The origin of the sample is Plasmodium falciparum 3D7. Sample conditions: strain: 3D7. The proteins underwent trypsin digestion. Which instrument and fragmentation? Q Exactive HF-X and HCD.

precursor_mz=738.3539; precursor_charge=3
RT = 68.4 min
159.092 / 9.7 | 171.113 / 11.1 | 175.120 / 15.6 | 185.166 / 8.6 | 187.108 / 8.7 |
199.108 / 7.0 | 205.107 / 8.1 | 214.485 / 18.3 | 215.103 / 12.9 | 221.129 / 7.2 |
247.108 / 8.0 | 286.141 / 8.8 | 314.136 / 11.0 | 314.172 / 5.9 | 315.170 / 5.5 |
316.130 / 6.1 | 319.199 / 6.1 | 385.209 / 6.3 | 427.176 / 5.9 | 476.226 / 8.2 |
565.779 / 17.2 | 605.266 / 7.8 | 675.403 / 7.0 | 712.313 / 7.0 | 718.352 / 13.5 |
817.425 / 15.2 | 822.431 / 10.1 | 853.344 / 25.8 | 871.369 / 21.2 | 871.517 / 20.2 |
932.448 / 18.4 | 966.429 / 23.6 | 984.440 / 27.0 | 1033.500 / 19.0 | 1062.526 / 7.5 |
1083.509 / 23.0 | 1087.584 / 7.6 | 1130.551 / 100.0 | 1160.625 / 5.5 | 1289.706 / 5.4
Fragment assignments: 175.120: y1, 476.226: y3, 605.266: y4, 718.352: y5, 817.425: y6, 932.448: y7, 1033.500: y8, 1130.551: y9, 565.779: y9++, 984.440: b10, 1083.509: b11, 853.344: b9-H2O, 427.176: b9-H2O++, 966.429: b10-H2O, 171.113: int PT-CO, 187.108: int DV-CO, 199.108: int PT, 215.103: int DV, 314.136: int PTD, 316.130: int EW, 159.092: imm W
Proposed sequence: ASHENTSGSLVPTDVLEWDR
Certainty: firm
Modified residues: none | Calculated mass: 2212.0396 Da | Bond coverage: 9 of 19 | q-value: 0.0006 | Protein match: histone acetyltransferase (PF3D7_0416400, C0H4A7) | Organism: Plasmodium falciparum | Observed mass: 2212.040 Da | Residues whose order the peaks leave open: A1-L10, W18-D19